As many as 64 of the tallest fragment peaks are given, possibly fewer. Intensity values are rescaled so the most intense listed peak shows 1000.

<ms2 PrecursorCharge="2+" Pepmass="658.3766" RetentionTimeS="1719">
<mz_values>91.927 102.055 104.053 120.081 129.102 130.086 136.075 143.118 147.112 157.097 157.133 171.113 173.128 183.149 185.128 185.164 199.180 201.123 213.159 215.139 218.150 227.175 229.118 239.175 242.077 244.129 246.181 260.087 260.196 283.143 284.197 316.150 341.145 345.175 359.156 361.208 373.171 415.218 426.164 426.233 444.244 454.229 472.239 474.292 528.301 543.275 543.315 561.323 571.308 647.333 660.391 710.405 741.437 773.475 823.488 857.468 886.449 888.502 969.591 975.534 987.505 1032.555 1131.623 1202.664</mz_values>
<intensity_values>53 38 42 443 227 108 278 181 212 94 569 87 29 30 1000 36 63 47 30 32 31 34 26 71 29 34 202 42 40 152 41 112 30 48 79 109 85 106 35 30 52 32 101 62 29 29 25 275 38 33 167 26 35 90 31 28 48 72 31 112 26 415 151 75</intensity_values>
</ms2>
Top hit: IAVGSDLVSLDVK 99%
Mods: none | Error: -0.6 ppm | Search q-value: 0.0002 | From protein: thymidine phosphorylase (pdp, B5Y8P2) | Organism: Coprothermobacter proteolyticus | Neutral mass: 1314.739 Da
Ions assigned: 129.102 y1-H2O; 130.086 y1-NH3; 143.118 AV-CO internal; 147.112 y1; 157.097 VG internal; 157.133 a2; 171.113 AV internal; 173.128 SL-CO internal; 185.128 b2; 185.164 LV-CO internal; 201.123 SL internal; 213.159 LV internal; 229.118 DL internal; 242.077 GSD-H2O internal; 244.129 VGS internal; 246.181 y2; 260.087 GSD internal; 284.197 b3; 316.150 SDL internal; 359.156 VGSD internal; 361.208 y3; 373.171 GSDL internal; 415.218 SDLV internal; 474.292 y4; 543.275 b6; 543.315 y5-H2O; 561.323 y5; 660.391 y6; 773.475 y7; 888.502 y8; 975.534 y9; 1032.555 y10; 1131.623 y11; 1202.664 y12

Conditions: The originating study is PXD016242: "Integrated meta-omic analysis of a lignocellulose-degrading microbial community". Conditions of this sample: organism: SEM1b microbial consortium (Ruminiclostridium thermocellum, Coprothermobacter proteolyticus, Methanothermobacter thermautotrophicus and others); material: cells from culture; medium: spruce cellulose medium; time: 18 h. Protease used: trypsin. Acquisition details: instrument Q Exactive, fragmentation HCD.